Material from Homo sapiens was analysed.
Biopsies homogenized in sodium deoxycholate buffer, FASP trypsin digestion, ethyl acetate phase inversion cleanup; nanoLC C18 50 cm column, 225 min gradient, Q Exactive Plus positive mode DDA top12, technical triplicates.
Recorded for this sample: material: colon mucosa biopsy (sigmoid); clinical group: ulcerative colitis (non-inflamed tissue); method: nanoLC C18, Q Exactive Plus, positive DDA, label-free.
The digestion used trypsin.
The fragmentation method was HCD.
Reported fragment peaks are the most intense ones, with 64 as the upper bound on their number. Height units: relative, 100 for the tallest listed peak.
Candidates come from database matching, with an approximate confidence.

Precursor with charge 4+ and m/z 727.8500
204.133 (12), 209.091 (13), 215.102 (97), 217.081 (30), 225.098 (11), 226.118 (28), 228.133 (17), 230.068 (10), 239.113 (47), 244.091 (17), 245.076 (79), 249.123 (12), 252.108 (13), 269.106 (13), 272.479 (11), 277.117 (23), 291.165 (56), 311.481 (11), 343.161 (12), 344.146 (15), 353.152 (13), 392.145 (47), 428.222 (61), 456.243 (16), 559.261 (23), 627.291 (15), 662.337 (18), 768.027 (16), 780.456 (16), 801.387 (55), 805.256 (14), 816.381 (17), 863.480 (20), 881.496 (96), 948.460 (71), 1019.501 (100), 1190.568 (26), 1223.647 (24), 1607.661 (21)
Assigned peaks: y2 +GK = 204.133, y3 +S = 291.165, y4 +H = 428.222, y5 +M = 559.261, y7 +EL = 801.387, y8 +F = 948.460, y9 +A = 1019.501, b2 +VD = 215.102, b3 +E = 344.146, internal DE-CO = 217.081, internal HS = 225.098, internal IN = 228.133, internal TH = 239.113, internal DE = 245.076, internal EF-CO = 249.123, internal MH = 269.106, internal EF = 277.117, internal DEF = 392.145
Proposed sequence: VDEFVTHN[+0.9840]LSFDEINKAFELMHSGK
Estimated probability: 0.50
Could also be: VDEFVTHNLSFDEIN[+0.9840]KAFELMHSGK (prob. 0.30); VDEFVTHNLSFDEINKAFELMHSGK picked at isotope +1 (prob. 0.05)
Observed mass: 2907.371 Da